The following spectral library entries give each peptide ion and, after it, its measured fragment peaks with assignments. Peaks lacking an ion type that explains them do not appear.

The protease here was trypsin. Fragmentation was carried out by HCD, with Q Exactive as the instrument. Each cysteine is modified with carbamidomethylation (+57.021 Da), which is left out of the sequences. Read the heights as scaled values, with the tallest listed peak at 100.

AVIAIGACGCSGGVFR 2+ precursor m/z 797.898
| 120.081 | 13 | (imm F);
| 143.118 | 21 | (a2);
| 157.133 | 16 | (int(IA-CO));
| 171.113 | 34 | (b2);
| 175.119 | 22 | (y1);
| 185.129 | 15 | (int(IA));
| 242.150 | 18 | (int(AIG));
| 284.197 | 54 | (b3);
| 322.187 | 10 | (y2);
| 327.239 | 8 | (a4);
| 355.235 | 45 | (b4);
| 839.383 | 23 | (y8);
| 999.410 | 35 | (y9);
| 1070.451 | 19 | (y10);
| 1127.473 | 100 | (y11);
| 1240.556 | 26 | (y12);
| 1311.597 | 16 | (y13)
ID confidence: almost certain, 99%

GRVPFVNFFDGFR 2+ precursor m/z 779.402
| 120.081 | 33 | (imm F);
| 158.092 | 10 | (y1-NH3);
| 169.133 | 4 | (int(VP-CO));
| 175.119 | 28 | (y1);
| 197.103 | 41 | (b2-NH3);
| 197.128 | 4 | (int(VP));
| 214.130 | 30 | (b2);
| 217.134 | 10 | (int(PF-CO));
| 245.128 | 10 | (int(PF));
| 285.203 | 13 | (a3);
| 296.171 | 4 | (b3-NH3);
| 313.198 | 10 | (b3);
| 362.182 | 5 | (y3-NH3);
| 379.209 | 100 | (y3);
| 557.318 | 4 | (b5);
| 623.306 | 4 | (y10²⁺);
| 656.386 | 4 | (b6);
| 770.429 | 6 | (b7);
| 770.895 | 4 | (precursor-NH3²⁺);
| 788.370 | 4 | (y6);
| 889.506 | 4 | (a8);
| 902.410 | 7 | (y7);
| 917.505 | 4 | (b8);
| 1001.477 | 9 | (y8);
| 1148.549 | 5 | (y9);
| 1179.594 | 45 | (b10);
| 1236.609 | 4 | (b11);
| 1245.606 | 28 | (y10);
| 1344.674 | 8 | (y11)
ID confidence: almost certain, 99%

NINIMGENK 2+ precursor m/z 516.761
| 129.102 | 61 | (y1-H2O);
| 130.087 | 23 | (y1-NH3);
| 147.113 | 34 | (y1);
| 200.140 | 100 | (a2);
| 228.135 | 28 | (b2);
| 244.129 | 9 | (y2-NH3);
| 261.157 | 23 | (y2);
| 447.219 | 22 | (y4);
| 578.262 | 25 | (y5);
| 691.340 | 10 | (y6);
| 805.385 | 23 | (y7)
ID confidence: almost certain, 99%

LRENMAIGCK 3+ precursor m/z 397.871
| 129.103 | 100 | (y1-H2O);
| 130.087 | 51 | (y1-NH3);
| 133.043 | 26 | (imm C(cam));
| 147.113 | 72 | (y1);
| 253.166 | 25 | (b2-NH3);
| 307.143 | 37 | (y2);
| 331.144 | 18 | (int(IGC));
| 364.165 | 91 | (y3);
| 477.249 | 73 | (y4);
| 485.283 | 17 | (a4);
| 513.279 | 98 | (b4);
| 548.289 | 27 | (y5);
| 616.324 | 53 | (a5);
| 644.316 | 37 | (b5)
ID confidence: almost certain, 99%

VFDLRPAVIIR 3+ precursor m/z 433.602
| 120.081 | 94 | (imm F);
| 158.092 | 6 | (y1-NH3);
| 175.119 | 41 | (y1);
| 219.149 | 23 | (a2);
| 263.103 | 8 | (int(FD));
| 268.166 | 8 | (int(PAV));
| 270.192 | 9 | (y2-H2O);
| 469.319 | 100 | (y8²⁺);
| 526.834 | 27 | (y9²⁺);
| 571.395 | 7 | (y5);
| 600.365 | 17 | (y10²⁺);
| 668.446 | 55 | (y6)
ID confidence: almost certain, 99%

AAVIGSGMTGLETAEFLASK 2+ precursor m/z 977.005
| 120.081 | 71 | (imm F);
| 129.103 | 42 | (y1-H2O);
| 130.087 | 27 | (y1-NH3);
| 143.081 | 15 | (b2);
| 143.118 | 17 | (int(AV-CO));
| 147.113 | 51 | (y1);
| 171.113 | 19 | (int(AV));
| 242.150 | 100 | (b3);
| 305.183 | 17 | (y3);
| 418.268 | 16 | (y4);
| 765.403 | 13 | (y7);
| 866.458 | 26 | (y8);
| 995.500 | 19 | (y9);
| 1108.592 | 12 | (y10);
| 1165.609 | 35 | (y11);
| 1266.664 | 36 | (y12);
| 1598.785 | 24 | (y16)
ID confidence: almost certain, 99%